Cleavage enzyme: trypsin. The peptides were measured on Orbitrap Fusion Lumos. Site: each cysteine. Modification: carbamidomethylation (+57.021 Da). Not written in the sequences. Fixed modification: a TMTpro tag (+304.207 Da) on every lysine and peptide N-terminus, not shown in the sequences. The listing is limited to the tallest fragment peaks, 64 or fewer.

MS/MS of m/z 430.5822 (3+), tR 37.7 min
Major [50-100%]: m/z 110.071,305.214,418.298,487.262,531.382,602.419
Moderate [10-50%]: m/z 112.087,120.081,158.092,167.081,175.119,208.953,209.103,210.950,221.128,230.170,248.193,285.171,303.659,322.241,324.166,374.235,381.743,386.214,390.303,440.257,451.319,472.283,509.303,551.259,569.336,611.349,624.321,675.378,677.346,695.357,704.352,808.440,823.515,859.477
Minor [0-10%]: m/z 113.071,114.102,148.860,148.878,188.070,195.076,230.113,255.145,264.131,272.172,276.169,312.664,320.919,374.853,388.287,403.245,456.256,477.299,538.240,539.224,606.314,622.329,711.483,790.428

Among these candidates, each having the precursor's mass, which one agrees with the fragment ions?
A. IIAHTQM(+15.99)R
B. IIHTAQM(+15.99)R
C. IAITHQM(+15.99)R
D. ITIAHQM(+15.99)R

A. A count of matched b and y ions gives 5 for A, 3 for B, 3 for C and 2 for D.

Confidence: 0.98
Matched peaks:
110.071 imm H
112.087 imm R-NH3
158.092 y(1)-NH3+
175.119 y(1)+
230.113 y(5)+++
305.214 cleaved tag
386.214 y(3)-CH4SO+
390.303 a(1)+
418.298 b(1)+
487.262 y(4)-CH4SO+
531.382 b(2)+
551.259 y(4)+
602.419 b(3)+
624.321 y(5)-CH4SO+
695.357 y(6)-CH4SO+
808.440 y(7)-CH4SO+